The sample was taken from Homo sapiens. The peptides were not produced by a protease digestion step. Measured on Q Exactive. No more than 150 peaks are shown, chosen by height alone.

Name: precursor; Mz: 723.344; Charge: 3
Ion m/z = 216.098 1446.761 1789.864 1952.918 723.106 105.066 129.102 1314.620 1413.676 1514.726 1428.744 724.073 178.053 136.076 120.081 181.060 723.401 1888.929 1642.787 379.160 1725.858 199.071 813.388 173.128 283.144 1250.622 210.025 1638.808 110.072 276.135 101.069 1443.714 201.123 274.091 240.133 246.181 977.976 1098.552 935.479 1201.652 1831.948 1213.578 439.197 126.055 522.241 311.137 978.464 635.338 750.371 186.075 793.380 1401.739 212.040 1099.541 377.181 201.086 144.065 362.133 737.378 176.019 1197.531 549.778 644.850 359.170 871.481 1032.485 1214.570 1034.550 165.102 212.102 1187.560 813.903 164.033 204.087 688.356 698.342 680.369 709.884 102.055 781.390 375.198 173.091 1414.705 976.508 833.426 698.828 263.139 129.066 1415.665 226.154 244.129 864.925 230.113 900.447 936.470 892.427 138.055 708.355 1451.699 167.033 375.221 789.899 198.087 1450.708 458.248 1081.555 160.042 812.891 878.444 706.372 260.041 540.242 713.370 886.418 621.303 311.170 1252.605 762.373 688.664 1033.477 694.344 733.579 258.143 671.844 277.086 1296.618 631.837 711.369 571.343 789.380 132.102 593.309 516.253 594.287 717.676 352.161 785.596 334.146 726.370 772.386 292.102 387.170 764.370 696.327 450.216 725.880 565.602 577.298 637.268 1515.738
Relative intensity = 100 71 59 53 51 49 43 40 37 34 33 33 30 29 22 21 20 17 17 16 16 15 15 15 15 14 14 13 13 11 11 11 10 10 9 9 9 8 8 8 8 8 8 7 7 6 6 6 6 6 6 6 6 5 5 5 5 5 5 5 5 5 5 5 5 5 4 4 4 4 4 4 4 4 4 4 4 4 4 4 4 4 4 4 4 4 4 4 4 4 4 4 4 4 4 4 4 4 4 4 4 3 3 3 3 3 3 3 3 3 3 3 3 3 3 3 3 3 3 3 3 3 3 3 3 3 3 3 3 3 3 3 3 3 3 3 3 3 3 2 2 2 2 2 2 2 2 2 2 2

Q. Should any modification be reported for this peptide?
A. Yes. On the peptide: oxidation on M15.

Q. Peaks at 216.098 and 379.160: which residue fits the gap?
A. The spacing comes out at 163.062. That corresponds to tyrosine (Y), residue mass 163.063.

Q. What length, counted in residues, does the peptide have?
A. 18 amino acid residues.

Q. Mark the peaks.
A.
  246.18 y2
  375.22 y3
  635.34 y5
  750.37 y6
  878.44 y7
  935.48 y8
  1098.55 y9
  549.78 y9++
  1213.58 y10
  1314.62 y11
  1413.68 y12
  1514.73 y13
  1642.79 y14
  1789.86 y15
  1952.92 y16
  216.10 b2
  379.16 b3
  571.34 y5-CH4SO
  871.48 y8-CH4SO
  1034.55 y9-CH4SO
  1250.62 y11-CH4SO
  1296.62 y11-H2O
  698.34 y12-H2O++
  698.83 y12-NH3++
  812.89 y14-H2O++
  813.39 y14-NH3++
  1725.86 y15-CH4SO
  886.42 y15-H2O++
  1888.93 y16-CH4SO
  1032.49 y17-NH3++
  198.09 b2-H2O
  199.07 b2-NH3
  362.13 b3-NH3
  637.27 b5-NH3
  717.68 precursor-NH3+++
  173.13 int(TV-CO)
  201.12 int(TV)
  212.10 int(QT-H2O)
  230.11 int(QT)
  240.13 int(EK-H2O)
  244.13 int(KD)
  258.14 int(EK)
  276.14 int(FQ)
  277.09 int(M(+15.99)E)
  283.14 int(YF-CO)
  311.14 int(YF)
  359.17 int(FQT-H2O)
  377.18 int(FQT)
  439.20 int(QYF)
  540.24 int(YFQT)
  101.07 immonium Q
  102.06 immonium E
  120.08 immonium F
  136.08 immonium Y
  1515.74 y13 isotope

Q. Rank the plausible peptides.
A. SQYFQTVTDYGKDLM(+15.99)EKV
Confidence: 99%

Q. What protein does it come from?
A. Apolipoprotein A-II (APOA2, P02652), residues 35 to 52.

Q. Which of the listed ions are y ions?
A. y2, y3, y5, y6, y7, y8, y9, y10, y11, y12, y13, y14, y15 and y16.

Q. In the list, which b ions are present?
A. b2 and b3.

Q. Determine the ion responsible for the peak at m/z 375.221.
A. That's y3 at m/z 375.221, in other words the last 3 residues (EKV), charge 1+.